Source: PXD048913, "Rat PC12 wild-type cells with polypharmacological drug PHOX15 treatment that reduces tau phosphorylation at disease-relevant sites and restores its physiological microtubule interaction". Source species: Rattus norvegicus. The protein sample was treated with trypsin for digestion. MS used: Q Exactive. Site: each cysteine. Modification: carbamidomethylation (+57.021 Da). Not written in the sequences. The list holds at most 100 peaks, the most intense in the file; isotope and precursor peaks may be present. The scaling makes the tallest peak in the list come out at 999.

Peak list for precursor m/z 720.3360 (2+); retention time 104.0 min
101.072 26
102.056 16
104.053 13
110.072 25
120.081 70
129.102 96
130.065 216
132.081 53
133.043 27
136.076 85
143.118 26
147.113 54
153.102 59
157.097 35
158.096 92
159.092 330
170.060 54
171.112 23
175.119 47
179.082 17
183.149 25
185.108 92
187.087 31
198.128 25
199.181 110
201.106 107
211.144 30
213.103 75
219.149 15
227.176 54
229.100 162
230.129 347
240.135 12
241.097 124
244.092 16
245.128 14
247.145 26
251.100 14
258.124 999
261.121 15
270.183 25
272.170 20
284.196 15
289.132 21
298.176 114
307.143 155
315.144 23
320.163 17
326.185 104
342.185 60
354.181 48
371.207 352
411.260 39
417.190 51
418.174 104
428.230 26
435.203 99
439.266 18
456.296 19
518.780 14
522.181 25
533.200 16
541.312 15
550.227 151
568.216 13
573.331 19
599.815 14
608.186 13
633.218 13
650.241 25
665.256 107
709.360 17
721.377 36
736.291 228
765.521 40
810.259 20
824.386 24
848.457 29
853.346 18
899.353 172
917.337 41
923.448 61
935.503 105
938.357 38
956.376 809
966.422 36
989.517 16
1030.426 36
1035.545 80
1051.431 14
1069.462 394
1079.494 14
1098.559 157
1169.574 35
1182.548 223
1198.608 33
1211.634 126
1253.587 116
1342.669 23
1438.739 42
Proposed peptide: WALLGYADDQCK
P(correct): 0.99
Other contenders: none
Modifications: only the fixed ones
Mass error: +1.6 ppm
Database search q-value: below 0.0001
Observed mass: 1438.657 Da
Order taken from the database: none
What each peak is: 147.11 y(1)+ | 307.14 y(2)+ | 435.20 y(3)+ | 550.23 y(4)+ | 665.26 y(5)+ | 736.29 y(6)+ | 899.35 y(7)+ | 956.38 y(8)+ | 1069.46 y(9)+ | 1182.55 y(10)+ | 1253.59 y(11)+ | 258.12 b(2)+ | 371.21 b(3)+ | 541.31 b(5)+ | 129.10 y(1)-H2O+ | 289.13 y(2)-H2O+ | 417.19 y(3)-H2O+ | 418.17 y(3)-NH3+ | 533.20 y(4)-NH3+ | 938.36 y(8)-H2O+ | 230.13 a(2)+ | 143.12 LG-CO internal | 171.11 LG internal | 199.18 LL-CO internal | 227.18 LL internal | 244.09 DQ internal | 284.20 LLG internal | 101.07 Imm-Q | 133.04 Imm-C(cam) | 136.08 Imm-Y | 159.09 Imm-W